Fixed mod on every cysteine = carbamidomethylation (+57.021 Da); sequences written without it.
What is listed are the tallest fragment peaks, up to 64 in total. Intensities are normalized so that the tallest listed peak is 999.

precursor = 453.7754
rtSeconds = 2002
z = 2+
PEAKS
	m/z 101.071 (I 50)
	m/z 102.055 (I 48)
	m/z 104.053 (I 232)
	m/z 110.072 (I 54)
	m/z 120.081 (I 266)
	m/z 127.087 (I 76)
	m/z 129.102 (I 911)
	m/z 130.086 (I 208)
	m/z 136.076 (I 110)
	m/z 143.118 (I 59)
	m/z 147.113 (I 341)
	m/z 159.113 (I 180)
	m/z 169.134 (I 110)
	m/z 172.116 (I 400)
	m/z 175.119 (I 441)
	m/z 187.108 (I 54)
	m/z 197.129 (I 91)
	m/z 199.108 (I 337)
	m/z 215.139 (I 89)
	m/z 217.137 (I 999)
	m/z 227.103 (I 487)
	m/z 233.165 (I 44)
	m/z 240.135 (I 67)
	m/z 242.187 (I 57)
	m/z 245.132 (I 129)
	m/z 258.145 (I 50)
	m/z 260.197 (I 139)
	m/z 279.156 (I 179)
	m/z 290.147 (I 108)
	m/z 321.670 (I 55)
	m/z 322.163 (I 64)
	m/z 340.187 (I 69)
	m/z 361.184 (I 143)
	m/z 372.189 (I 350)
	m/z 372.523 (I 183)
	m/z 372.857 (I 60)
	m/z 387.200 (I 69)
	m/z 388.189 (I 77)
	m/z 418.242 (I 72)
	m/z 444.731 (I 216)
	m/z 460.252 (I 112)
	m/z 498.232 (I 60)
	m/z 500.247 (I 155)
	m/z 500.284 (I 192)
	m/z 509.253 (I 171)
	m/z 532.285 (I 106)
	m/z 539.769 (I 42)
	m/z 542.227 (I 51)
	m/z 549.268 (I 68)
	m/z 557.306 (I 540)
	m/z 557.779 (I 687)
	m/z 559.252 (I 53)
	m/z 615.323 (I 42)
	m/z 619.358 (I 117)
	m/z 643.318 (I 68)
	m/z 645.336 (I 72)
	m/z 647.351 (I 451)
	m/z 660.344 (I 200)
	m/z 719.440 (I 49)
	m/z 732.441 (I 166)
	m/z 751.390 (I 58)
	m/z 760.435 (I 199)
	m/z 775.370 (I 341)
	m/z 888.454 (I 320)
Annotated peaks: 147.113 (y1), 260.197 (y2), 387.200 (b3), 500.284 (b4), 647.351 (b5), 760.435 (b6), 129.102 (y1-H2O), 130.086 (y1-NH3), 242.187 (y2-H2O), 619.358 (a5), 732.441 (a6), 102.055 (immonium E), 120.081 (immonium F)
Peptide candidates:
- RTELFLK - probable, 85%
PTMs: none; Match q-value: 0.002; Measured neutral mass: 905.536 Da; Order taken from the database: R1-E3
Probable co-eluting peptide: MLPEIDQNKDR/3 at m/z 453.56, with 175.119 (y1), 245.132 (b2), 290.147 (y2), 418.242 (y3), 532.285 (y4), 660.344 (y5), 775.370 (y6), 888.454 (y7)

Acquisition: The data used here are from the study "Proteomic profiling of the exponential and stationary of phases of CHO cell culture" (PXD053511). This one is from Cricetulus griseus. Peptides were generated by digestion with trypsin. The peptide ions were fragmented by HCD; the mass spectrometer was Orbitrap Eclipse.